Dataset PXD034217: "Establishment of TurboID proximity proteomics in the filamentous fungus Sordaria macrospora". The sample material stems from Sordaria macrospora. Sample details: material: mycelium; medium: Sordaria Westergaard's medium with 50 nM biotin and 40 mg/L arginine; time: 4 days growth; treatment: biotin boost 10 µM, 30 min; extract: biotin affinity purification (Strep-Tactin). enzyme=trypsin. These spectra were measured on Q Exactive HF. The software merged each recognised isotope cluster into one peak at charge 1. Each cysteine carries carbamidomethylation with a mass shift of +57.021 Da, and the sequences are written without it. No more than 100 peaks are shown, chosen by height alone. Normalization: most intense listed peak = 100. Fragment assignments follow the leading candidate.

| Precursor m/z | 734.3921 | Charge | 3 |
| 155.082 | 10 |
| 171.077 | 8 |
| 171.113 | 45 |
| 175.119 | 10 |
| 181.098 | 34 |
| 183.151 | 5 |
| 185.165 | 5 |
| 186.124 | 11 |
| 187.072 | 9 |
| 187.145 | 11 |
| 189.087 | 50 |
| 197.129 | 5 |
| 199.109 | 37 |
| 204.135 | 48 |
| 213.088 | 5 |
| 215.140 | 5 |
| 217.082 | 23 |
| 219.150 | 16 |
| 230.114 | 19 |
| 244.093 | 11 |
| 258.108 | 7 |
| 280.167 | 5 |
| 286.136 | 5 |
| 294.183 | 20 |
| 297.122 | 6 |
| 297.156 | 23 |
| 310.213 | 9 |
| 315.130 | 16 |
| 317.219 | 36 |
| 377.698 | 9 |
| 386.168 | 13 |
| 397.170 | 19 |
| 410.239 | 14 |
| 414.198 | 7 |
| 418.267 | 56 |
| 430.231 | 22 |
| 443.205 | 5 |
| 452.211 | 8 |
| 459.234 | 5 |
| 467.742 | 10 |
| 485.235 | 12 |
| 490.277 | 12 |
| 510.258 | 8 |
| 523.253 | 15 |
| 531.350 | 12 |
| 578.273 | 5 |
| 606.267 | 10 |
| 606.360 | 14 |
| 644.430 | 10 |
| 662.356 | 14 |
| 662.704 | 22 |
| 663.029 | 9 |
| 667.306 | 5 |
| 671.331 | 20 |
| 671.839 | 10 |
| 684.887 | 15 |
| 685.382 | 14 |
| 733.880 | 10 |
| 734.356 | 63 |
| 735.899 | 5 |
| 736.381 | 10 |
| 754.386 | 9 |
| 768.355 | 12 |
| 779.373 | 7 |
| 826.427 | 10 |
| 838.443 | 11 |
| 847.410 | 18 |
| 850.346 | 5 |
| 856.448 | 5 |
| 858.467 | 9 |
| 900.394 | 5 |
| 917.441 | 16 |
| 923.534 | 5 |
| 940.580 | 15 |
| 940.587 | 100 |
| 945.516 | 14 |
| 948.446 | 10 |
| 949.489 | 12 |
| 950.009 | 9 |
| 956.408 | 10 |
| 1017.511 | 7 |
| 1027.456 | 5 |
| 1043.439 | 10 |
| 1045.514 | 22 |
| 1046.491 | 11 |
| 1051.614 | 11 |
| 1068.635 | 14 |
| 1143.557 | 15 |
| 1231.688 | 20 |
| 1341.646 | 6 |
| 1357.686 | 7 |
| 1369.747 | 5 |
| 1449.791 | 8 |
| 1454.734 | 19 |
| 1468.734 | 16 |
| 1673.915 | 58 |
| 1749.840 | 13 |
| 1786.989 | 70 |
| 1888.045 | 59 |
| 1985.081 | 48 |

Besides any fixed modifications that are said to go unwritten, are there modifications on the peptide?
None to report.

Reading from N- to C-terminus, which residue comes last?
K (lysine).

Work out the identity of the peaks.
y2 +GK 204.14
y3 +I 317.22
y4 +T 418.27
y5 +I 531.35
y6 +L 644.43
y9 +PAQ 940.58
y10 +Q 1068.64
y12(2+) +HY 684.89
y15 +GFT 1673.92
y16 +L 1786.99
y17 +T 1888.05
y18 +P 1985.08
b2 +DT 217.08
b14(2+) 779.37
y2-18 186.12
y10-17 1051.61
b4-18 397.17
b5-18 510.26
a2 189.09
a3 286.14
int. QPA 297.16
int. PAQL 410.24
int. GFTH 443.21
y12(2+) 13C 685.38

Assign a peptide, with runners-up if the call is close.
#1 DTPTLGFTHYQPAQLITIGK (99%)